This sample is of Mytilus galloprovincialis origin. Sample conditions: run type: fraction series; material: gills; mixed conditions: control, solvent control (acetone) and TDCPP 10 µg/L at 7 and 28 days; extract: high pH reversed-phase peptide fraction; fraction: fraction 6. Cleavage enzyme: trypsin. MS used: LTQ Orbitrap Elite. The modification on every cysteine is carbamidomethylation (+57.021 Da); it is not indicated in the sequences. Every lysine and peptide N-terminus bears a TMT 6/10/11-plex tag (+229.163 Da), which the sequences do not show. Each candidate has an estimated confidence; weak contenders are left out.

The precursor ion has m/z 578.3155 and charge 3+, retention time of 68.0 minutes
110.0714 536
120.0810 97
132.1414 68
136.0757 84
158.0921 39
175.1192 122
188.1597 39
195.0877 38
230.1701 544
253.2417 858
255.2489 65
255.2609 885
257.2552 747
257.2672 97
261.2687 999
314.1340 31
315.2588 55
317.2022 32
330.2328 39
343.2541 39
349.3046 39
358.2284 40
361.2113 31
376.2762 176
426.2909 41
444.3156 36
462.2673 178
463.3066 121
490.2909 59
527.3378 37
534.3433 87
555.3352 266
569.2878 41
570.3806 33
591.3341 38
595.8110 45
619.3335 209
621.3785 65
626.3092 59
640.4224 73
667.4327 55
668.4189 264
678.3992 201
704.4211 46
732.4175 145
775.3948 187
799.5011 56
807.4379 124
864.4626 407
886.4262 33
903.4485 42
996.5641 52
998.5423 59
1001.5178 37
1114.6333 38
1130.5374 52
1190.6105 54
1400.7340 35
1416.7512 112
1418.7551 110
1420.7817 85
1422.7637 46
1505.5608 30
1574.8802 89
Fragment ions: 110.0714 imm H | 230.1701 tag ion | 315.2588 a1 | 343.2541 b1 | 376.2762 y1 | 426.2909 b2-CH4SO | 463.3066 y2 | 490.2909 b2 | 534.3433 y3 | 555.3352 b3-CH4SO | 591.3341 a3 | 619.3335 b3 | 621.3785 y4 | 668.4189 b4-CH4SO | 678.3992 y5 | 704.4211 a4 | 732.4175 b4 | 807.4379 y6 | 864.4626 y7 | 1001.5178 y8
Ranked matches: {"LM[+15.9949]ELHGEGSASK": 0.99}
PTMs: oxidation on M2
Calculated monoisotopic mass: 1731.9231 Da
Precursor mass error: +0.9 ppm
Share of listed intensity explained: 37%
Cleavages seen: 11 of 11
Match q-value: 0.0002